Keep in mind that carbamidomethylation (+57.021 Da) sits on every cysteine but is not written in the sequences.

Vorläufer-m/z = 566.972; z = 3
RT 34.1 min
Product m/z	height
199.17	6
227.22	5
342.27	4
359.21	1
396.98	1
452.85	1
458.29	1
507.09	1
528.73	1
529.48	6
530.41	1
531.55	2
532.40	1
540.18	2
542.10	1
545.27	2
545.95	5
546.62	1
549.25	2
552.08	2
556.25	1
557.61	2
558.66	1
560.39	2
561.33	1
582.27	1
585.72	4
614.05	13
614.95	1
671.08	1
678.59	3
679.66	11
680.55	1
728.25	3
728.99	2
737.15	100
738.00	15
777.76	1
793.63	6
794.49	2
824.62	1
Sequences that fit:
1. LLDMGLNHFEGLIAR (0.99)
Modified residues: none
Chemical formula: C76H123N21O21S
Neutral mass: 1697.894 Da
Stretches of unproven order: G5-R15
Identified fragments: 614.05 y11(2+); 679.66 y12(2+); 737.15 y13(2+); 793.63 y14(2+); 227.22 b2; 199.17 a2

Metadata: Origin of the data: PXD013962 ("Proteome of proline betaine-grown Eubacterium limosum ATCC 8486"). Sample species: Eubacterium limosum. Sample details: strain: ATCC 8486; material: cells; medium: defined medium with 50 mM proline betaine; treatment: growth substrate proline betaine. Protease for the digest: trypsin. Tandem mass spectra were obtained on Orbitrap Fusion. Fragment masses are of low resolution, good to about 0.5 m/z.